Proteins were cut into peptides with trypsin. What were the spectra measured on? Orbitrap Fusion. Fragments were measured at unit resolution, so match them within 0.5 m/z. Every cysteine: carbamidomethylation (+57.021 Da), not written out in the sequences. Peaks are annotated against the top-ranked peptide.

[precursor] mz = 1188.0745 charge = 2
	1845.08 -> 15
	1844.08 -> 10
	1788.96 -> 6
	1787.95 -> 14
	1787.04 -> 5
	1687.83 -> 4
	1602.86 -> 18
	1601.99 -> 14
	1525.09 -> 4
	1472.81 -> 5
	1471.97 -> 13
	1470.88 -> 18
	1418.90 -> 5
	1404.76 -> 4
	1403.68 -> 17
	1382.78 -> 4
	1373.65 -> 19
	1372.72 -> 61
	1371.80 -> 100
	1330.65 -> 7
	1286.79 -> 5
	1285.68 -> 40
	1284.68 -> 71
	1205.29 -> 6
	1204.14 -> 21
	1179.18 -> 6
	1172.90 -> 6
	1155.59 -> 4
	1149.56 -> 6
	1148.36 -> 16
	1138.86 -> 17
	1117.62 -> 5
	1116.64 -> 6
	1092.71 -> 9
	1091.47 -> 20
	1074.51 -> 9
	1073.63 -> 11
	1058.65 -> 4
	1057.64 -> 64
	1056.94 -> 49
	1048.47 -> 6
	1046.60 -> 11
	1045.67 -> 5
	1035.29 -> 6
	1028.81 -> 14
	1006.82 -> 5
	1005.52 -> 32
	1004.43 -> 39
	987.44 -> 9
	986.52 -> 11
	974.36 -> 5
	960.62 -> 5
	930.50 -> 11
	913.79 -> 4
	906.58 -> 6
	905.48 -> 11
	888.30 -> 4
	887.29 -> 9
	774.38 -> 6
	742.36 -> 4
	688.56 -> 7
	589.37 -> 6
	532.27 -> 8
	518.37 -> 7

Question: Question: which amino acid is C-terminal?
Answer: K (lysine).

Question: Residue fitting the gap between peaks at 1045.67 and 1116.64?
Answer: The difference is 70.97, which corresponds to alanine (A), residue mass 71.04.

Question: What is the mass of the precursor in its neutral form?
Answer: 2374.134 Da, i.e. (m/z − 1.00728) × 2.

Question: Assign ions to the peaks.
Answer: 518.37 = y4+, 532.27 = b5+, 688.56 = y6+, 774.38 = b8+, 887.29 = b9-H2O+, 905.48 = b9+, 906.58 = b9+ M+1, 930.50 = y8+, 986.52 = b10-H2O+, 1004.43 = b10+, 1005.52 = b10+ M+1, 1028.81 = y20++, 1045.67 = y9+, 1056.94 = y21++, 1073.63 = b11-H2O+, 1091.47 = b11+, 1116.64 = y10+, 1117.62 = y10+ M+1, 1138.86 = y22++, 1179.18 = parent-H2O++, 1284.68 = y12+, 1285.68 = y12+ M+1, 1330.65 = b14+, 1371.80 = y13+, 1372.72 = y13+ M+1, 1470.88 = y14+, 1471.97 = y14+ M+1, 1601.99 = y15+, 1687.83 = b17+, 1844.08 = y18+

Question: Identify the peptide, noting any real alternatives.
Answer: VYGPDGGQMVSPAADELVAEIEK
Confidence: almost certain, 99%
Next best: n/a